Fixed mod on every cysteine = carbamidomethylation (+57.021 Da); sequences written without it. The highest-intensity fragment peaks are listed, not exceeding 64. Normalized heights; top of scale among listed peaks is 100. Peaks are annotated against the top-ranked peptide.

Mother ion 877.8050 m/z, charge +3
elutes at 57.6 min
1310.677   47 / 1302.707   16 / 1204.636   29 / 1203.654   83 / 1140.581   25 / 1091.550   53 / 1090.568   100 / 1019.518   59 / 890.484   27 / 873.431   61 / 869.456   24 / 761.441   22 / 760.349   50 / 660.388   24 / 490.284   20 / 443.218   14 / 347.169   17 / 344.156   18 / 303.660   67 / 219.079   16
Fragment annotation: 490.284 y4, 660.388 y6 +GL, 761.441 y7 +T, 890.484 y8 +E, 1019.518 y9 +E, 1090.568 y10 +A, 1203.654 y11 +I, 1302.707 y12 +V, 219.079 b2 +AM[Oxidation], 760.349 b7, 873.431 b8 +I, 344.156 int TGGQ
First choice: AM[Oxidation]LEDIAILTGGQVIAEETGLTLEK
Confidence: fairly high
Formula: C114H195N27O41S
Calculated monoisotopic mass: 2630.3725 Da
Error: +7.9 ppm
Observed mass: 2630.393 Da

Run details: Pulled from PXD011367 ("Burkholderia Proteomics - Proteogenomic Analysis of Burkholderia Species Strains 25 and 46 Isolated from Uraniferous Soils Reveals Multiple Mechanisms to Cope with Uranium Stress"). Sample organism: Burkholderia sp. H5.7(2011). Sample details: strain: SRS-46; genome: SAMN08567954; material: cells; treatment: uranyl nitrate; dose: 1000 µM uranium; time: 1 day; medium: 4 M medium with 0.04% yeast extract. The sample was digested using trypsin. Note that the instrument was Q Exactive.